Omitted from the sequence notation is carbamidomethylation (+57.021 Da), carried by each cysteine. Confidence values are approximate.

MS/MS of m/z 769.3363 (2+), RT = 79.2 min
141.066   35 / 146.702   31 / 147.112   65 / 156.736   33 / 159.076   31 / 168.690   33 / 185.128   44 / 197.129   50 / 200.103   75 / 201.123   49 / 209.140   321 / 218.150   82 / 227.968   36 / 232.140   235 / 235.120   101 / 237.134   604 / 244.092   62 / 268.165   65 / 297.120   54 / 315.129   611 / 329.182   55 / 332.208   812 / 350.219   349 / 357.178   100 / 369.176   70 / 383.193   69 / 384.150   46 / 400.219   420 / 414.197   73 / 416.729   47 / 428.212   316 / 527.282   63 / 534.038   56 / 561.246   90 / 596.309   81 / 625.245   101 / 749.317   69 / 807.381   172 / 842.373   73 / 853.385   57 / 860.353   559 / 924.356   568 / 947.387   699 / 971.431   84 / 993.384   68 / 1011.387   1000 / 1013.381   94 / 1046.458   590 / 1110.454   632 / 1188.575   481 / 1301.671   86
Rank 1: AGADIVSPSDMM[+15.9949]DGR (confidence 0.50) / AGADIVSPSDM[+15.9949]MDGR (confidence 0.45)
The doubt is over which residue is modified.
Measured neutral mass: 1536.658 Da
Peaks accounted for (top candidate): 200.103 (b3) | 232.140 (y2) | 244.092 (internal-GAD) | 297.120 (b4-H2O) | 315.129 (b4) | 357.178 (internal-GADI) | 400.219 (a5) | 428.212 (b5) | 527.282 (b6) | 561.246 (y5-CH4SO) | 596.309 (b7-H2O) | 625.245 (y5) | 860.353 (y8-CH4SO) | 924.356 (y8) | 947.387 (y9-CH4SO) | 993.384 (y9-H2O) | 1011.387 (y9) | 1046.458 (y10-CH4SO) | 1110.454 (y10)

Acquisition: Protease for the digest: trypsin. Fragment ions were generated by HCD.